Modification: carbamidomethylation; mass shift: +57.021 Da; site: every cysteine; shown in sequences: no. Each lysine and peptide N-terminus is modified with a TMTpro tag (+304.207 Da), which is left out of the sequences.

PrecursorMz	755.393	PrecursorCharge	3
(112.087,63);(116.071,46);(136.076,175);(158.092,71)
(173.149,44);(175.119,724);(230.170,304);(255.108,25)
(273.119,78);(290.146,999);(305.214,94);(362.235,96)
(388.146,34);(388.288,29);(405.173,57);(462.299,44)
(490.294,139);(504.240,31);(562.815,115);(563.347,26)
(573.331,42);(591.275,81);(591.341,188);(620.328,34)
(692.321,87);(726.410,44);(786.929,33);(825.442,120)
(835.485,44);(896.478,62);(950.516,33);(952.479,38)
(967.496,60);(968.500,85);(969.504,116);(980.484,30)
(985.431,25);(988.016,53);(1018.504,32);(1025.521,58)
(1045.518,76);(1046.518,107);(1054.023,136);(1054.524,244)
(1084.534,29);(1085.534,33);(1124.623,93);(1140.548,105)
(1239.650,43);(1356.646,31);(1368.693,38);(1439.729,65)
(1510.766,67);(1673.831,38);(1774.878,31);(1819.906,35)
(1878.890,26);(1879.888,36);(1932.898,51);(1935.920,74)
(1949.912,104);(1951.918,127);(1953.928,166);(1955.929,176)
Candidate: GQTYAAEDKTSVDDR, almost certain, 99%
Formula: C83[13C]14H156N22[15N]4O35
Monoisotopic mass: 2263.1577 Da
Intensity explained: 62%
Bonds covered: 14 of 14
Order taken from the database: none
Ions assigned: {"112.087": "imm(R-17)", "136.076": "imm(Y)", "158.092": "y1-17", "175.119": "y1", "273.119": "y2-17", "290.146": "y2", "305.214": "whole tag", "362.235": "b1", "388.146": "y3-17", "405.173": "y3", "462.299": "a2", "490.294": "b2", "504.240": "y4", "562.815": "y7(2+)", "563.347": "a3", "573.331": "b3-18", "591.275": "y5", "591.341": "b3", "620.328": "y8(2+)", "692.321": "y6", "786.929": "b9(2+)", "825.442": "b5", "896.478": "b6", "988.016": "b13(2+)", "1025.521": "b7", "1124.623": "y7", "1140.548": "b8", "1239.650": "y8", "1368.693": "y9", "1439.729": "y10", "1510.766": "y11", "1673.831": "y12", "1774.878": "y13"}

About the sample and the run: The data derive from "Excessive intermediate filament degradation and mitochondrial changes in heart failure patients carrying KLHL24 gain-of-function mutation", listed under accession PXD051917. The biological source of the sample is Homo sapiens. Proteins were cut into peptides with trypsin. The measurements used Orbitrap Exploris 480 as the mass spectrometer and HCD for fragmentation.